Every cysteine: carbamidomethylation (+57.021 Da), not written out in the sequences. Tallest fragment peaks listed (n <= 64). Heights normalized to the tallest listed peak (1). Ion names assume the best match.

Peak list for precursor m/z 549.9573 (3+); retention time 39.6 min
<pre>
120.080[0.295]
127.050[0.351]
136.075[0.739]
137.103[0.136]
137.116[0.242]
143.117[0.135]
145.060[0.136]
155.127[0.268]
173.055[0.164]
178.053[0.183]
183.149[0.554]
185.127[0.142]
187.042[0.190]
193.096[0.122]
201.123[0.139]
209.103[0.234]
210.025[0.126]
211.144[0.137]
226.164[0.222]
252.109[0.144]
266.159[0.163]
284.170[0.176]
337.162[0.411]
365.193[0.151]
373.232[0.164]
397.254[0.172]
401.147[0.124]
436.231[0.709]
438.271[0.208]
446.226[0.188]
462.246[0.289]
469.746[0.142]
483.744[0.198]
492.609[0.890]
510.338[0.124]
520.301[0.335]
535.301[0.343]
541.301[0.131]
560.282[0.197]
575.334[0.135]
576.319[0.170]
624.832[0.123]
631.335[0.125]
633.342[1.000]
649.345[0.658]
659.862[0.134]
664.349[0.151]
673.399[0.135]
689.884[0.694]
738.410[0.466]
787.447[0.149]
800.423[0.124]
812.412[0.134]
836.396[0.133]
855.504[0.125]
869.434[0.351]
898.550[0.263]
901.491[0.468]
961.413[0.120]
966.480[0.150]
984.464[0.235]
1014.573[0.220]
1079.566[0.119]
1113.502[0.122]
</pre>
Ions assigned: Y immonium (136.08), y(1)-H2O+ (137.12), a(2)+ (145.06), y(1)+ (155.13), b(2)+ (173.06), int GGH (252.11), y(2)-H2O+ (266.16), y(2)+ (284.17), b(8)-H2O++ (365.19), y(3)+ (397.25), int PIGGH (462.25), y(13)+++ (492.61), y(4)+ (510.34), int PIGGHI (575.33), y(9)++ (576.32), y(11)-NH3++ (624.83), y(11)++ (633.34), y(5)+ (673.40), y(12)++ (689.88), y(13)++ (738.41), y(6)+ (787.45), y(7)+ (901.49), y(8)+ (1014.57)
Possible peptides:
- GDPIGGHINNYLLEK[Label:13C(6)15N(2)] (prob. 0.99)
Modified residues: a heavy SILAC label on K15; Chemical formula: C67[13C]6H114N18[15N]2O23; Monoisotopic mass: 1646.8508 Da; Matched intensity: 44%; Bonds covered: 12 of 14; Protein match: Unconventional myosin-Id (MYO1D, O94832); Taxon: Homo sapiens

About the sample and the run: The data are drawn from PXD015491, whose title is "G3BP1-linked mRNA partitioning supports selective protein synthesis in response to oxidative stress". The sample originates from Homo sapiens. The study asks how the stress granule nucleator G3BP1 partitions mRNAs and proteins under arsenite-induced oxidative stress in prostate cancer PC-3 cells. For proteomics, APEX proximity labelling compared heavy SILAC cells expressing APEX-G3BP1 with light SILAC cells expressing empty APEX vector, with or without arsenite. Biotinylated proteins were pulled down with streptavidin and the light and heavy samples were mixed per run. Experimental condition: strain: PC-3; material: cells; extract: streptavidin pull-down of APEX-biotinylated proteins; silac mix: light empty-vector APEX control and heavy APEX-G3BP1. The peptides come from proteins digested with trypsin. Fragmentation: HCD; instrument: Orbitrap Fusion Lumos.